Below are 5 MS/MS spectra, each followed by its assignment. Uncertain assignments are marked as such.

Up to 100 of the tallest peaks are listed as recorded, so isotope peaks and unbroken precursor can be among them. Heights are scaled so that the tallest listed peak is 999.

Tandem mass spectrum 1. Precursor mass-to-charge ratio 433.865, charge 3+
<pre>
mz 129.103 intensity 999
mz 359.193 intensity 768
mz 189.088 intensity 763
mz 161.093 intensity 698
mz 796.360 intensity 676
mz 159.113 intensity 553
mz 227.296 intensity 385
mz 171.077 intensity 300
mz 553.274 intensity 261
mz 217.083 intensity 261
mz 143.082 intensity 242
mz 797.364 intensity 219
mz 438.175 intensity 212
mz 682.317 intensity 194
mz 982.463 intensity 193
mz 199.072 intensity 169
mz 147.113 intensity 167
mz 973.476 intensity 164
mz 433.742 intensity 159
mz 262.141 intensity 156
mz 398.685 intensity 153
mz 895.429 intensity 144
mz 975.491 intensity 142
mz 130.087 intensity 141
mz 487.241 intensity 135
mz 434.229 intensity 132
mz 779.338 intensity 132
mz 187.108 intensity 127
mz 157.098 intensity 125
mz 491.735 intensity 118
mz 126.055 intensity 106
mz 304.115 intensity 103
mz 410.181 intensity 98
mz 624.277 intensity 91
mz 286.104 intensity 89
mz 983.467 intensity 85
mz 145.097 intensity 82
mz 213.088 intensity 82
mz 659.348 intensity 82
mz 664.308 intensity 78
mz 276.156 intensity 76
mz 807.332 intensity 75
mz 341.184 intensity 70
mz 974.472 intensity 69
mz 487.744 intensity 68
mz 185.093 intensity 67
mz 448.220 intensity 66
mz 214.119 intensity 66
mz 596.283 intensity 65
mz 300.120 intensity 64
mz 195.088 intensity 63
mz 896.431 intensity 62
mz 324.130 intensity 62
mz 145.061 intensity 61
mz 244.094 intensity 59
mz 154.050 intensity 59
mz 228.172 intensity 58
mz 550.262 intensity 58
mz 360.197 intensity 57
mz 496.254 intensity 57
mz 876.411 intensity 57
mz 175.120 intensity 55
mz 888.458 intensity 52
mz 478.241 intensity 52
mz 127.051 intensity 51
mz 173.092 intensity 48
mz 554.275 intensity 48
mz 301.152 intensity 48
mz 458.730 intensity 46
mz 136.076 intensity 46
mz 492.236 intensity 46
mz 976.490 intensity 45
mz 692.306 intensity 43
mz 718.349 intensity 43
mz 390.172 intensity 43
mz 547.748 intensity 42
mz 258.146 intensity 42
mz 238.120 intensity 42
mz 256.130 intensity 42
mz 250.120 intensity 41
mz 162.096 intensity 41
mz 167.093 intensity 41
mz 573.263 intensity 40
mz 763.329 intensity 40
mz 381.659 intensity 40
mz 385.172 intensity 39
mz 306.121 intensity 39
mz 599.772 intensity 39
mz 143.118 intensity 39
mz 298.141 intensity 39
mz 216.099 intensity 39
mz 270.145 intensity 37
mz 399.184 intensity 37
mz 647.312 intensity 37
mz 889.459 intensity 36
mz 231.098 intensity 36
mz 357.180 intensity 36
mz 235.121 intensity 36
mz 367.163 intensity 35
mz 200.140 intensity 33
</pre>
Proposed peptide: TSESVNEGHPDK
Chance of being right: 0.99
Peaks accounted for: [(147.113, "y1 +K"), (262.141, "y2 +D"), (359.193, "y3 +P"), (496.254, "y4 +H"), (553.274, "y5 +G"), (682.317, "y6 +E"), (796.360, "y7 +N"), (398.685, "y7^2"), (895.429, "y8 +V"), (448.220, "y8^2"), (982.463, "y9 +S"), (491.735, "y9^2"), (599.772, "y11^2 +SE"), (189.088, "b2 +TS"), (129.103, "y1-H2O"), (130.087, "y1-NH3"), (341.184, "y3-H2O"), (478.241, "y4-H2O"), (664.308, "y6-H2O"), (779.338, "y7-NH3"), (390.172, "y7-NH3^2"), (547.748, "y10-NH3^2"), (171.077, "b2-H2O"), (300.120, "b3-H2O"), (161.093, "a2"), (159.113, "int(SV-CO)"), (167.093, "int(GH-CO)"), (185.093, "int(PD-CO)"), (187.108, "int(SV)"), (195.088, "int(GH)"), (199.072, "int(SE-H2O)"), (213.088, "int(PD)"), (214.119, "int(VN)"), (216.099, "int(NE-CO)"), (217.083, "int(SE)"), (235.121, "int(HP)"), (244.094, "int(NE)"), (286.104, "int(SES-H2O)"), (301.152, "int(SVN)"), (304.115, "int(SES)"), (306.121, "int(EGH-H2O)"), (324.130, "int(EGH)"), (438.175, "int(NEGH)"), (162.096, "a2 M+1"), (360.197, "y3 M+1"), (399.184, "y7^2 M+1"), (492.236, "y9^2 M+1"), (554.275, "y5 M+1"), (797.364, "y7 M+1"), (896.431, "y8 M+1"), (983.467, "y9 M+1")]

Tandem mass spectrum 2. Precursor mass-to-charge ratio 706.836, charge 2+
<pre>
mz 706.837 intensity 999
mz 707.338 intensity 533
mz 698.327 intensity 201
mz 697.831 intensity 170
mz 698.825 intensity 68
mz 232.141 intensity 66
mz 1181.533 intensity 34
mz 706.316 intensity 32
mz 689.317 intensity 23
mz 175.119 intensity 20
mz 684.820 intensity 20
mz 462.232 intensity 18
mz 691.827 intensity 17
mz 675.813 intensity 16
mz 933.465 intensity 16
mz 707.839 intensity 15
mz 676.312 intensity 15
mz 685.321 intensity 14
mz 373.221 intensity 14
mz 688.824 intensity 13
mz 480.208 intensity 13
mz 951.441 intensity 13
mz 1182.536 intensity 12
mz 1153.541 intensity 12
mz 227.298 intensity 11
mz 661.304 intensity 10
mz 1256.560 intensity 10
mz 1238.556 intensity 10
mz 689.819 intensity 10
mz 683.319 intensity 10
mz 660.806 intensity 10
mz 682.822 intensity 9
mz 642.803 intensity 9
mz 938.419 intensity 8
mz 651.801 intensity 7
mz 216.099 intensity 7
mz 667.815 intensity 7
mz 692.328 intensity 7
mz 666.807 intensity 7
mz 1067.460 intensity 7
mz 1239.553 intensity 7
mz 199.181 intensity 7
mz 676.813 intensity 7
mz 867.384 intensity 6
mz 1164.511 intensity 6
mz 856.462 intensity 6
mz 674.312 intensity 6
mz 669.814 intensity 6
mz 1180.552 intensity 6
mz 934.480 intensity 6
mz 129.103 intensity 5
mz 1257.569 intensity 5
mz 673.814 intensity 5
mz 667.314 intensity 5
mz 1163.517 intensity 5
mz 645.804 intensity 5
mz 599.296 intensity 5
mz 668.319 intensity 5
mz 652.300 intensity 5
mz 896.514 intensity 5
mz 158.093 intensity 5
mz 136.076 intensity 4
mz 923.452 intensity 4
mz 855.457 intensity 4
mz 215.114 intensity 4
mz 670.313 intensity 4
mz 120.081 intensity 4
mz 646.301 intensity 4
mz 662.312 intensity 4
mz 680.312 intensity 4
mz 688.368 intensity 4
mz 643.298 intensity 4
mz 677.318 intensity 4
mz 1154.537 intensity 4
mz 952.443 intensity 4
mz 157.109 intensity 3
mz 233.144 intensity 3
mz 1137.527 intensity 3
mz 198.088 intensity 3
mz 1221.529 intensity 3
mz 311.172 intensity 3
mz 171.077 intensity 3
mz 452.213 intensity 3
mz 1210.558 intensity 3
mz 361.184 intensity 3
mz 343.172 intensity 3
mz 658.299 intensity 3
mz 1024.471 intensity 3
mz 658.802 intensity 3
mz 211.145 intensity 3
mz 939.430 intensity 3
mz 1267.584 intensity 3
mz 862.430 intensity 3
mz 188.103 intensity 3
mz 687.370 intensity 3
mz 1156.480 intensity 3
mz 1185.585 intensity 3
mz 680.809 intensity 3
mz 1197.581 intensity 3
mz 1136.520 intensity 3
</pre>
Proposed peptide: QSLEASLAETEGR with a sodium ion in place of a proton (+21.982 Da) (unlocalised)
Chance of being right: 0.90
Peaks accounted for: [(175.119, "y1 +R"), (232.141, "y2 +G"), (361.184, "y3 +E"), (462.232, "y4 +T"), (862.430, "y8"), (933.465, "y9 +A"), (1197.581, "y11 +LE[+21.9819]"), (599.296, "y11^2"), (642.803, "y12^2 +S"), (216.099, "b2 +QS"), (480.208, "b4 +LE[+21.9819]"), (951.441, "b9"), (1181.533, "b11 +TE"), (1238.556, "b12 +G"), (157.109, "y1-H2O"), (158.093, "y1-NH3"), (215.114, "y2-NH3"), (343.172, "y3-H2O"), (1067.460, "y10-NH3"), (1180.552, "y11-NH3"), (1267.584, "y12-NH3"), (198.088, "b2-H2O"), (311.172, "b3-H2O"), (1163.517, "b11-H2O"), (1164.511, "b11-NH3"), (1221.529, "b12-NH3"), (188.103, "a2"), (452.213, "a4"), (923.452, "a9"), (1153.541, "a11"), (1210.558, "a12"), (697.831, "prec-H2O^2"), (698.327, "prec-NH3^2"), (706.837, "prec^2"), (233.144, "y2 M+1"), (698.825, "prec-NH3^2 M+1"), (707.338, "prec^2 M+1"), (707.839, "prec^2 M+2"), (952.443, "b9 M+1"), (1154.537, "a11 M+1"), (1182.536, "b11 M+1"), (1239.553, "b12 M+1")]

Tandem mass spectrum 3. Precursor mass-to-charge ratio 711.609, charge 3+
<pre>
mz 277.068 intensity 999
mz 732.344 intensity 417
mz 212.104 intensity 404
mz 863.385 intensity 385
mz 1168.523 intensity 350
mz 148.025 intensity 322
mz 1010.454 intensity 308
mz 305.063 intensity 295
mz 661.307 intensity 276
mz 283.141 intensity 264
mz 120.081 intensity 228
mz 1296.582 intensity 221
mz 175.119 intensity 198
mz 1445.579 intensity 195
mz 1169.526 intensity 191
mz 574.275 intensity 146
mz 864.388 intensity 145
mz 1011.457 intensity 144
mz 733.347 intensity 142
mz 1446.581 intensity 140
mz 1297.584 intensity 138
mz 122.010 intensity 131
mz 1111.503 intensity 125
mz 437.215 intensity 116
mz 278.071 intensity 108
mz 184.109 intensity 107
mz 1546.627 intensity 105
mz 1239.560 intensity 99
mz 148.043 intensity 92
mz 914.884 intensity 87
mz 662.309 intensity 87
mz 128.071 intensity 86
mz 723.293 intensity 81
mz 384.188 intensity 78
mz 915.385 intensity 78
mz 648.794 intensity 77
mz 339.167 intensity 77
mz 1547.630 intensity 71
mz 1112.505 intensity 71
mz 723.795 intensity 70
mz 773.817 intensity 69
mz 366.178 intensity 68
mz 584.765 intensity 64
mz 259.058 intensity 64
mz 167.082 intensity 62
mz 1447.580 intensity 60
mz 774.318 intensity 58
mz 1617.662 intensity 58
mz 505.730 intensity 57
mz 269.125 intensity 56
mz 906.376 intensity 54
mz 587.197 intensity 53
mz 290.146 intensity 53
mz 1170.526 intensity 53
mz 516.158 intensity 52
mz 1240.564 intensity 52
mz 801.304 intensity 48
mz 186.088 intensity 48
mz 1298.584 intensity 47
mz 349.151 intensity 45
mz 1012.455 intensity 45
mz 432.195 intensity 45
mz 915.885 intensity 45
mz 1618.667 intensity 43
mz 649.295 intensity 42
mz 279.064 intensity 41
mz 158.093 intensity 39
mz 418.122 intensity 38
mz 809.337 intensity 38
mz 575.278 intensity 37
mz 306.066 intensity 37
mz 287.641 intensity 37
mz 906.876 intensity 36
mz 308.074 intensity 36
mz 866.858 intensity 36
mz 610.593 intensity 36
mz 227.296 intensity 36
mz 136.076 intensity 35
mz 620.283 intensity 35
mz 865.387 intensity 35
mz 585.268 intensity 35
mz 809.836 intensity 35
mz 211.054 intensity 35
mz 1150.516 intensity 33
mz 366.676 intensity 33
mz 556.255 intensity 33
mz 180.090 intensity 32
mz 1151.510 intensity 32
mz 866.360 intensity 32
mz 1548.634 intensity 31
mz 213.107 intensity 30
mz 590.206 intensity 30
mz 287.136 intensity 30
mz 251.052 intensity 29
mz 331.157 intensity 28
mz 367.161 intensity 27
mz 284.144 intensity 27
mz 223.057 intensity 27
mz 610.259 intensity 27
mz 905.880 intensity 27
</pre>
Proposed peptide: [+26.0157]-EC[+45.9877]PNATC[+45.9877]GAGTFMASHFDR
Chance of being right: 0.90
Peaks accounted for: [(175.119, "y1 +R"), (290.146, "y2 +D"), (437.215, "y3 +F"), (574.275, "y4 +H"), (287.641, "y4^2"), (661.307, "y5 +S"), (331.157, "y5^2"), (732.344, "y6 +A"), (863.385, "y7 +M"), (432.195, "y7^2"), (1010.454, "y8 +F"), (505.730, "y8^2"), (1111.503, "y9 +T"), (556.255, "y9^2"), (1168.523, "y10 +G"), (584.765, "y10^2"), (1239.560, "y11 +A"), (620.283, "y11^2"), (1296.582, "y12 +G"), (648.794, "y12^2"), (1445.579, "y13 +C[+45.9877]"), (723.293, "y13^2"), (1546.627, "y14 +T"), (773.817, "y14^2"), (1617.662, "y15 +A"), (809.337, "y15^2"), (866.360, "y16^2 +N"), (914.884, "y17^2 +P"), (610.259, "y17^3"), (305.063, "b2 +[+26.0157]-EC[+45.9877]"), (516.158, "b4 +PN"), (587.197, "b5 +A"), (158.093, "y1-NH3"), (1150.516, "y10-H2O"), (905.880, "y17-H2O^2"), (906.376, "y17-NH3^2"), (128.071, "a1"), (277.068, "a2"), (184.109, "int(PN-CO)"), (186.088, "int(NA)"), (212.104, "int(PN)"), (223.057, "int(TC[+45.9877]-CO)"), (251.052, "int(TC[+45.9877])"), (269.125, "int(NAT-H2O)"), (283.141, "int(PNA)"), (287.136, "int(NAT)"), (308.074, "int(TC[+45.9877]G)"), (384.188, "int(PNAT)"), (590.206, "int(PNATC[+45.9877]G)"), (120.081, "F immonium"), (213.107, "int(PN) M+1"), (278.071, "a2 M+1"), (284.144, "int(PNA) M+1"), (306.066, "b2 M+1"), (575.278, "y4 M+1"), (585.268, "y10^2 M+1"), (610.593, "y17^3 M+1"), (649.295, "y12^2 M+1"), (662.309, "y5 M+1"), (723.795, "y13^2 M+1"), (733.347, "y6 M+1"), (774.318, "y14^2 M+1"), (809.836, "y15^2 M+1"), (864.388, "y7 M+1"), (865.387, "y7 M+2"), (866.858, "y16^2 M+1"), (906.876, "y17-NH3^2 M+1"), (915.385, "y17^2 M+1"), (915.885, "y17^2 M+2"), (1011.457, "y8 M+1"), (1012.455, "y8 M+2"), (1112.505, "y9 M+1"), (1151.510, "y10-H2O M+1"), (1169.526, "y10 M+1"), (1170.526, "y10 M+2"), (1240.564, "y11 M+1"), (1297.584, "y12 M+1"), (1298.584, "y12 M+2"), (1446.581, "y13 M+1"), (1447.580, "y13 M+2"), (1547.630, "y14 M+1"), (1548.634, "y14 M+2"), (1618.667, "y15 M+1")]

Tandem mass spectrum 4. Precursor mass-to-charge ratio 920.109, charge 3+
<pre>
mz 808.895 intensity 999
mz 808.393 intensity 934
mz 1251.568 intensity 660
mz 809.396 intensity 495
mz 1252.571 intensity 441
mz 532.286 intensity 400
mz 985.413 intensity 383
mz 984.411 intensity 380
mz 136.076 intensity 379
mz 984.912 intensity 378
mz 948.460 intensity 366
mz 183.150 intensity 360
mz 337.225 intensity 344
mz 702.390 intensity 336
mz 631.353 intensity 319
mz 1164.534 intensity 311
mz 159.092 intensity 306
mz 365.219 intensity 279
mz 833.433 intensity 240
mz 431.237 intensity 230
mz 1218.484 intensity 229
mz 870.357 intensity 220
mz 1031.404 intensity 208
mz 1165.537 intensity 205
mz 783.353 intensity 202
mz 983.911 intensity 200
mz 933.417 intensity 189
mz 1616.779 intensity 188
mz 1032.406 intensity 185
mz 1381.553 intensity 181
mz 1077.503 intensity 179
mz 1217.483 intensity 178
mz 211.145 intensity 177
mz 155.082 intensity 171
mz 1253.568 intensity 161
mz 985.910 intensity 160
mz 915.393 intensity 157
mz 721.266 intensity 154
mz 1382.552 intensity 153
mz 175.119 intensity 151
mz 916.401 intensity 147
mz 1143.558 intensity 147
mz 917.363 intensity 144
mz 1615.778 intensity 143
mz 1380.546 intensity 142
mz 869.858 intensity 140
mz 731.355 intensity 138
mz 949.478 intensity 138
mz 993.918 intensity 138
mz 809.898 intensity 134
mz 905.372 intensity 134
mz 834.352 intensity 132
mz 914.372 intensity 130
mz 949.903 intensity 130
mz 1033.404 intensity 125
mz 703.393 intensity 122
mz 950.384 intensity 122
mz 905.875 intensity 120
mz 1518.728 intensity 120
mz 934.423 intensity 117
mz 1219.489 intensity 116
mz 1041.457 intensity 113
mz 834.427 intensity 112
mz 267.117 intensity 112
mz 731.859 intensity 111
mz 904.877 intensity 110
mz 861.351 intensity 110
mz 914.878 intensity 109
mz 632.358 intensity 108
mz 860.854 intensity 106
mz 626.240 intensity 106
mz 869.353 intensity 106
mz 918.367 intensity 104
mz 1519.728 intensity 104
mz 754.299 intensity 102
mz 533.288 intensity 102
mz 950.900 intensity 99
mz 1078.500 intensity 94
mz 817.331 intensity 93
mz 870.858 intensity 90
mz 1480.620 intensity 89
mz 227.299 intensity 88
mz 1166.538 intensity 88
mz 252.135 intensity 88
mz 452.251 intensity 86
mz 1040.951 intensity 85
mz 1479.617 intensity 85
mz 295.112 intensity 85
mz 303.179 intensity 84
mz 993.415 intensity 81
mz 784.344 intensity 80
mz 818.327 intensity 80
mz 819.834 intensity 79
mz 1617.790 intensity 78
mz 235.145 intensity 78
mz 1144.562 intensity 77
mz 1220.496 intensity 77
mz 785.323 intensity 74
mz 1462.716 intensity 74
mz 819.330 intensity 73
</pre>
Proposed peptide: C[+45.9877]AN[+0.9840]GTNLLVPLPGPISSEDMAVTGAGAR
Chance of being right: 0.80
Runners-up: C[+45.9877]ANGTN[+0.9840]LLVPLPGPISSEDMAVTGAGAR (confidence 0.10)
The peaks do not settle the modification site.
Peaks accounted for under the best match: [(175.119, "y1 +R"), (303.179, "y3 +GA"), (431.237, "y5 +GA"), (532.286, "y6 +T"), (631.353, "y7 +V"), (702.390, "y8 +A"), (833.433, "y9 +M"), (948.460, "y10 +D"), (1077.503, "y11 +E"), (1164.534, "y12 +S"), (1251.568, "y13 +S"), (731.355, "y15^2 +PI"), (1518.728, "y16 +G"), (1615.778, "y17 +P"), (808.393, "y17^2"), (721.266, "b7"), (834.352, "b8 +L"), (933.417, "b9 +V"), (1143.558, "b11 +PL"), (817.331, "b8-NH3"), (155.082, "int(PG)"), (183.150, "int(PL-CO)"), (211.145, "int(PL)"), (252.135, "int(PGP)"), (365.219, "int(PLPG)"), (452.251, "int(PGPIS)"), (533.288, "y6 M+1"), (632.358, "y7 M+1"), (703.393, "y8 M+1"), (731.859, "y15^2 M+1"), (808.895, "y17^2 M+1"), (809.396, "y17^2 M+2"), (809.898, "y17^2 M+3"), (818.327, "b8-NH3 M+1"), (819.330, "b8-NH3 M+2"), (934.423, "b9 M+1"), (1078.500, "y11 M+1"), (1144.562, "b11 M+1"), (1165.537, "y12 M+1"), (1166.538, "y12 M+2"), (1252.571, "y13 M+1"), (1253.568, "y13 M+2"), (1519.728, "y16 M+1"), (1616.779, "y17 M+1"), (1617.790, "y17 M+2")]

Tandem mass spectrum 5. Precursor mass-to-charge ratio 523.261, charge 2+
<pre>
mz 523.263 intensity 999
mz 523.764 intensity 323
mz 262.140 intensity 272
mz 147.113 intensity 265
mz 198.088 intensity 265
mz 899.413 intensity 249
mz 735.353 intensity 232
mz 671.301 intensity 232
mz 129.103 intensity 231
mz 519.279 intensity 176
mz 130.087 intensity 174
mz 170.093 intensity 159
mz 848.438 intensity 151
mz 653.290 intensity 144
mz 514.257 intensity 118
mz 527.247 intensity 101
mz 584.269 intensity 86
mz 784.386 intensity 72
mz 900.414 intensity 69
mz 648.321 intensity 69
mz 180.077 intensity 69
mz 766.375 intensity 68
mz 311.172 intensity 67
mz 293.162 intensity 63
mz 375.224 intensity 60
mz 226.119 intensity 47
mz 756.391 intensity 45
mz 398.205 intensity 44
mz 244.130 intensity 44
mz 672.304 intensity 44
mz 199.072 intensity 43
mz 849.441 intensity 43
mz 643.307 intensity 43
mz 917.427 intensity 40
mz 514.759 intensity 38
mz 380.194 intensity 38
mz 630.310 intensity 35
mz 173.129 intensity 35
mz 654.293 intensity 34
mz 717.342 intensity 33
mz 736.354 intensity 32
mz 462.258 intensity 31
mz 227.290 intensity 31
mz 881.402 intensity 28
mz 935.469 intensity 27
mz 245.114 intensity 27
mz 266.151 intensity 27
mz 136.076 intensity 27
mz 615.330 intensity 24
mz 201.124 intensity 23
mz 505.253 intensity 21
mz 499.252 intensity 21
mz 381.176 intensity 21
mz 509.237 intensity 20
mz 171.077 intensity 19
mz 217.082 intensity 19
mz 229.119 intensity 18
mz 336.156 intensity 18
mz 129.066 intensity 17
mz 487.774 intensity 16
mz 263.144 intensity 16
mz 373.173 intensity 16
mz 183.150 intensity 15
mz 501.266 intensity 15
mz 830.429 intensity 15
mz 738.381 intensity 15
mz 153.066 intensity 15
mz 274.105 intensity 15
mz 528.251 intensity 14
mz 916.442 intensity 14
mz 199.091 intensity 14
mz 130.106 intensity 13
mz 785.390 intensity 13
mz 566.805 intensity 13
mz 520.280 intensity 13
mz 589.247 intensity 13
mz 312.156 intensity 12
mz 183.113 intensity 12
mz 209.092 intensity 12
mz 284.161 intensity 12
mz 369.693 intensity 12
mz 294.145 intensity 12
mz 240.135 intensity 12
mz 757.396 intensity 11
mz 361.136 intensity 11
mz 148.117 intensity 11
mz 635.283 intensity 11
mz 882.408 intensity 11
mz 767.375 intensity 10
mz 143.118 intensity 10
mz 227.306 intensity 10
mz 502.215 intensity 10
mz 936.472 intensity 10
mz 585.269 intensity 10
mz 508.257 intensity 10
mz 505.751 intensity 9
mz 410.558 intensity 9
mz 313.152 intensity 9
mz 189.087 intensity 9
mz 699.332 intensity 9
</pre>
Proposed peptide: QS[-18.0106]LSEGSLDK
Chance of being right: 0.80
Peaks accounted for: [(147.113, "y1 +K"), (262.140, "y2 +D"), (375.224, "y3 +L"), (462.258, "y4 +S"), (519.279, "y5 +G"), (648.321, "y6 +E"), (735.353, "y7 +S"), (848.438, "y8 +L"), (198.088, "b2 +QS[-18.0106]"), (311.172, "b3 +L"), (398.205, "b4 +S"), (527.247, "b5 +E"), (584.269, "b6 +G"), (671.301, "b7 +S"), (784.386, "b8 +L"), (899.413, "b9 +D"), (129.103, "y1-H2O"), (130.087, "y1-NH3"), (244.130, "y2-H2O"), (245.114, "y2-NH3"), (501.266, "y5-H2O"), (630.310, "y6-H2O"), (717.342, "y7-H2O"), (830.429, "y8-H2O"), (180.077, "b2-H2O"), (293.162, "b3-H2O"), (294.145, "b3-NH3"), (380.194, "b4-H2O"), (381.176, "b4-NH3"), (509.237, "b5-H2O"), (653.290, "b7-H2O"), (766.375, "b8-H2O"), (881.402, "b9-H2O"), (170.093, "a2"), (499.252, "a5"), (643.307, "a7"), (756.391, "a8"), (514.257, "prec-H2O^2"), (523.263, "prec^2"), (173.129, "int(LS-CO)"), (183.113, "int(S[-18.0106]L)"), (189.087, "int(SE-CO)"), (199.072, "int(SE-H2O)"), (201.124, "int(LS)"), (217.082, "int(SE)"), (229.119, "int(LD)"), (274.105, "int(SEG)"), (361.136, "int(SEGS)"), (373.173, "int(GSLD)"), (130.106, "y1-H2O M+1"), (148.117, "y1 M+1"), (199.091, "b2 M+1"), (263.144, "y2 M+1"), (514.759, "prec-H2O^2 M+1"), (520.280, "y5 M+1"), (523.764, "prec^2 M+1"), (528.251, "b5 M+1"), (585.269, "b6 M+1"), (654.293, "b7-H2O M+1"), (672.304, "b7 M+1"), (736.354, "y7 M+1"), (757.396, "a8 M+1"), (767.375, "b8-H2O M+1"), (785.390, "b8 M+1"), (849.441, "y8 M+1"), (882.408, "b9-H2O M+1"), (900.414, "b9 M+1")]

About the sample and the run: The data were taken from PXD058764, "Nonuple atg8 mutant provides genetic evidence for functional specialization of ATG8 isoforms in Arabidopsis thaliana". This sample is of Arabidopsis thaliana origin. Experimental condition: strain: Col-0; material: seedlings, 7-day-old; extract: streptavidin pull-down of biotinylated proteins, on-bead trypsin digest. The digest was prepared with trypsin. The spectra come from Orbitrap Exploris 480, and fragmentation was by HCD.